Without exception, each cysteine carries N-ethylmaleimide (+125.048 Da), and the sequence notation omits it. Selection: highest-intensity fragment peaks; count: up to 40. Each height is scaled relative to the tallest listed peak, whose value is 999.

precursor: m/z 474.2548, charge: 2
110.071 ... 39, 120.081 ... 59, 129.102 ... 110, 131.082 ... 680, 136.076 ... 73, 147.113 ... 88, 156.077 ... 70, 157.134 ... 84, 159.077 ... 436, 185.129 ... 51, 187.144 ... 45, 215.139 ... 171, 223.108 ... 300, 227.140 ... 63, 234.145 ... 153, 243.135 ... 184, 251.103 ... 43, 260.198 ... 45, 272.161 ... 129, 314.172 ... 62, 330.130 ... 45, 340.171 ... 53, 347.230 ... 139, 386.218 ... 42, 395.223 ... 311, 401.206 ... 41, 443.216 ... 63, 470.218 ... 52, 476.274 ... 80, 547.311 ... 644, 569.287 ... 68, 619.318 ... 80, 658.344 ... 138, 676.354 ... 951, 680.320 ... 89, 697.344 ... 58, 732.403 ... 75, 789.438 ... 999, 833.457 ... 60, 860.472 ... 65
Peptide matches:
1. SALEAELSK, 99%
Mods: none
Precursor mass error: -2.2 ppm
Share of listed intensity explained: 82%
Cleavages seen: 8 of 8
Precursor neutral mass: 946.495 Da
Order taken from the database: none
Fragment matches: 147.113 y1; 234.145 y2; 347.230 y3; 476.274 y4; 547.311 y5; 676.354 y6; 789.438 y7; 395.223 y7++; 860.472 y8; 159.077 b2; 272.161 b3; 401.206 b4; 129.102 y1-H2O; 658.344 y6-H2O; 386.218 y7-H2O++; 131.082 a2; 157.134 internal-AL-CO; 185.129 internal-AL; 215.139 internal-LE-CO; 243.135 internal-LE; 314.172 internal-ALE; 330.130 internal-EAE; 443.216 internal-LEAE

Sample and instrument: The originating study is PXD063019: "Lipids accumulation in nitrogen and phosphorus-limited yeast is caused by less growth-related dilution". The study's record names Yarrowia lipolytica and Rhodotorula toruloides. The sample: strain: IFO0880; material: cells; method: label-free data-dependent acquisition, Orbitrap Fusion Lumos. Protease used: trypsin. The experiment used HCD for fragmentation.